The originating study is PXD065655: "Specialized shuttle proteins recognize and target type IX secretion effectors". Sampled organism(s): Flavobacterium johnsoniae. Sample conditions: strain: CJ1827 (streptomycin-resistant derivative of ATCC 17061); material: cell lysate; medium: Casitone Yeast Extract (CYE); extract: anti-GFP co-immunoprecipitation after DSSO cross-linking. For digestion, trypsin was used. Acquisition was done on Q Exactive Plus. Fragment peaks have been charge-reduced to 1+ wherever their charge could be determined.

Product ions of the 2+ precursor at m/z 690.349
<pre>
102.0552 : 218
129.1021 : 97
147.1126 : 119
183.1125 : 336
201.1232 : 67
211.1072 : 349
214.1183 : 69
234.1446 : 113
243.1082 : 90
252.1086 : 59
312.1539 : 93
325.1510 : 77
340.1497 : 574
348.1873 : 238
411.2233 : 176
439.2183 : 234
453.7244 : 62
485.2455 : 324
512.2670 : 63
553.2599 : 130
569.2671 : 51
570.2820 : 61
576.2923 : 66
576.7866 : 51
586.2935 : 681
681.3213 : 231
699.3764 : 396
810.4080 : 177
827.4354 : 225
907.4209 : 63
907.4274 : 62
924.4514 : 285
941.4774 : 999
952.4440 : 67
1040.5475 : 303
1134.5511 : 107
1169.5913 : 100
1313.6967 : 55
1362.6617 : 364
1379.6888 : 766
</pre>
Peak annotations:
1379.6888,p
586.2935,b5
485.2455,b4
348.1873,y3
147.1126,y1
234.1446,y2
129.1021,y1-18
569.2671,b5-17
Putative peptide: NNQKTE[+57.0215]FLNSK [0.70]